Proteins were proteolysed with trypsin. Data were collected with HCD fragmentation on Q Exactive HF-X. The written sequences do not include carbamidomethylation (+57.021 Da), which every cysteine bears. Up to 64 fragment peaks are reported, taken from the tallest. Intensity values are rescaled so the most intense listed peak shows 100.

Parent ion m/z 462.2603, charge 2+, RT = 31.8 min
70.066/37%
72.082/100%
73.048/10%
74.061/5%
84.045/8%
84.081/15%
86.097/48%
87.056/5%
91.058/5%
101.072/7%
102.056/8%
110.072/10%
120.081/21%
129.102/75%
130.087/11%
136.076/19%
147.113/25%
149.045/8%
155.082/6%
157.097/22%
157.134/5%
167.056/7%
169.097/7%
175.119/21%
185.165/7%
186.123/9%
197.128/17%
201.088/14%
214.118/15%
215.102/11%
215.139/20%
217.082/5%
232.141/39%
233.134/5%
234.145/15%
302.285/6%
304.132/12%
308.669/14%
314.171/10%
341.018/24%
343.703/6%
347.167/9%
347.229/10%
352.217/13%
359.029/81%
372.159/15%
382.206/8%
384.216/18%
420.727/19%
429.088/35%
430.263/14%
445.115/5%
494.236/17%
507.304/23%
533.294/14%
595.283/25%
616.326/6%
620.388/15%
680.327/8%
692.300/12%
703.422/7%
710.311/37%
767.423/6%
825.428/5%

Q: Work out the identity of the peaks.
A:
175.119 → y1
507.304 → y4
620.388 → y5
767.423 → y6
384.216 → y6(2+)
157.097 → b2
304.132 → b3
703.422 → y6-CH4SO
352.217 → y6-CH4SO(2+)
129.102 → a2
430.263 → precursor-CH4SO(2+)
72.082 → V immonium
84.081 → K-NH3 immonium
86.097 → L/I immonium
120.081 → F immonium

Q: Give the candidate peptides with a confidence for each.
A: GVM[Oxidation]LGFKR (near certain, 98%)

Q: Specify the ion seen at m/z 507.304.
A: It is y4 at m/z 507.304: the last 4 residues (GFKR), charge 1+.

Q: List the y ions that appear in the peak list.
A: y1, y4, y5 and y6.

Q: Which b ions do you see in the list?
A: b2 and b3.